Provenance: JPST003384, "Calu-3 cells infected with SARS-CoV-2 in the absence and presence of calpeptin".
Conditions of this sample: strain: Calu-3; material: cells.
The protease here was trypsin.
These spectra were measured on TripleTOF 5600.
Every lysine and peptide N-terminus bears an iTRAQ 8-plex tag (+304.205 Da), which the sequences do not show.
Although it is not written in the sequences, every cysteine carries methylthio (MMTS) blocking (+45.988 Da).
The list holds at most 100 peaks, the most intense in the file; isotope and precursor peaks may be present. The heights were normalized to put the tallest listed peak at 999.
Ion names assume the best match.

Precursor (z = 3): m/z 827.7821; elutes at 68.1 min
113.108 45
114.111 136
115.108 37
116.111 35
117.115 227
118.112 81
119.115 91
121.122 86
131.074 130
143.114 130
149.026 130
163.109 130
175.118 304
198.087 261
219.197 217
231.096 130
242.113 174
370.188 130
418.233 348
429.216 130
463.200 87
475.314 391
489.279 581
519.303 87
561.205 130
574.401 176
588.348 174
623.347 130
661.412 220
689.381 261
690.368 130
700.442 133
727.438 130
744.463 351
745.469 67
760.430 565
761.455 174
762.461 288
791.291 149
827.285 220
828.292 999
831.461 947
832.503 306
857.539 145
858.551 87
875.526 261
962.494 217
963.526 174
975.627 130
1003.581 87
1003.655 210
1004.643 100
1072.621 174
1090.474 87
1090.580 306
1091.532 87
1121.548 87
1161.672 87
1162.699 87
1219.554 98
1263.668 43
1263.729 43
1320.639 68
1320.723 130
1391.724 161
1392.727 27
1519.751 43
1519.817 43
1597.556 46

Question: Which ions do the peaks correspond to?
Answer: 113.108 -> reporter ion; 114.111 -> reporter ion; 115.108 -> reporter ion; 116.111 -> reporter ion; 117.115 -> reporter ion; 118.112 -> reporter ion; 119.115 -> reporter ion; 121.122 -> reporter ion; 175.118 -> y1; 231.096 -> internal TE; 418.233 -> y4; 475.314 -> b2; 489.279 -> y5; 588.348 -> y6; 661.412 -> b4; 689.381 -> y7; 744.463 -> b5-H2O; 745.469 -> b5-H2O M+1; 760.430 -> y8; 762.461 -> b5; 831.461 -> y9; 857.539 -> b6-H2O; 962.494 -> y10; 1072.621 -> b8-H2O; 1090.580 -> y11; 1161.672 -> b9; 1320.639 -> y13; 1519.817 -> b12

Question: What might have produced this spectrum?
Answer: GLVSTLQSATEQMAATVAGSVR
Chance of being right: 0.99

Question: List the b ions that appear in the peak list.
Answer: b2, b4, b5, b9 and b12.

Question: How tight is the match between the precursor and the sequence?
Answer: The m/z calculates to 827.7810, so the error is +1.3 ppm.

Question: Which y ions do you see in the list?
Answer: y1, y4, y5, y6, y7, y8, y9, y10, y11 and y13.